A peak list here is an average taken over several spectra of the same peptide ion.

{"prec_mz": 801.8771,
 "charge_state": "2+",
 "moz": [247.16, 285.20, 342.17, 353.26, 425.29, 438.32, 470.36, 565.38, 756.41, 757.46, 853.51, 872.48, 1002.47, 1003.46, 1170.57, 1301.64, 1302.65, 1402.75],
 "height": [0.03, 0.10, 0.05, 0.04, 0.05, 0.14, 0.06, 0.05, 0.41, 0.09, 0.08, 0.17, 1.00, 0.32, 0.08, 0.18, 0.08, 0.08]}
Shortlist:
1. SLTLWMDSSSGSGFK	90%
Formula: C70H107N17O24S
Intensity explained: 87%
Bonds covered: 5 of 14
Residues the ladder does not order: S1-L2, L4-W5, M6-D7, S8-G11, S12-K15
Fragment assignments: {"y(10)": 1002.47, "y(8)": 756.41, "y(10) iso1": 1003.46, "y(12)": 1301.64, "y(4)": 438.32, "b(3)-17": 285.20, "y(8) iso1": 757.46, "y(12) iso1": 1302.65, "y(11)-18": 1170.57, "y(13)": 1402.75, "y(9)-18": 853.51, "y(6)-17": 565.38}

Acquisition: The sample derives from Zea mays. Fragmentation type: HCD. Fragment masses are of low resolution, good to about 0.5 m/z.